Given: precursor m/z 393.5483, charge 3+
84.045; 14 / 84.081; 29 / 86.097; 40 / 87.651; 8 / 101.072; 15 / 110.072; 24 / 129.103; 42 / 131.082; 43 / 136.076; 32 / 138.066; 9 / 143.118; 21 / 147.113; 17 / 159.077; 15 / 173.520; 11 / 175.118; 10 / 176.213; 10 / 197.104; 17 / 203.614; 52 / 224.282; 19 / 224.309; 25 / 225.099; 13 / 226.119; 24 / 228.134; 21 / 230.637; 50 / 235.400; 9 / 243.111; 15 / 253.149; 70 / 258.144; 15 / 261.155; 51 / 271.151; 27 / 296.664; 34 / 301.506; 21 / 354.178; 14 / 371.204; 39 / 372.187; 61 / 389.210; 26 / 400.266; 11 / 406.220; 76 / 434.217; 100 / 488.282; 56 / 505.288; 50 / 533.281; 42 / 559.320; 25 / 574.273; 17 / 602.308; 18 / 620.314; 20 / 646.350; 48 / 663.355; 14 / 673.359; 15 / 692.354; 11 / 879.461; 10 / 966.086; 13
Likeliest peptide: GRGYVSAVQNK 0.99
Modifications: none | Elemental formula: C50H83N17O16 | Monoisotopic mass: 1177.6204 Da | Mass error: +2.3 ppm | Explained intensity: 62% | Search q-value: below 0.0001 | Protein: DNA-directed RNA polymerase subunit alpha (rpoA, A0ABY6IA33) | Residues: 143-153 | Taxon: Streptomyces peucetius | Residues whose order the peaks leave open: G1-G3
Identified fragments:
mz,ion
434.217,b4
406.220,a4
372.187,y3-NH3
488.282,y4
261.155,y2
505.288,a5
646.350,y6
131.082,y2²⁺
129.103,y1-H2O
533.281,b5
371.204,y3-H2O
136.076,immonium Y
84.081,immonium K-NH3
271.151,b3
389.210,y3
559.320,y5
228.134,int VQ
620.314,b6
602.308,b6-H2O
147.113,y1
197.104,b2-NH3
159.077,int SA
243.111,int QN
101.072,immonium Q
258.144,b5-H2O²⁺
84.045,immonium Q-NH3

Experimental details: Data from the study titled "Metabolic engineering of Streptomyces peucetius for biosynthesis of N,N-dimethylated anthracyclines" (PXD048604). organism=Streptomyces peucetius subsp. caesius. Proteolysis was carried out with trypsin. MS2 spectra: HCD, acquired on Q Exactive HF.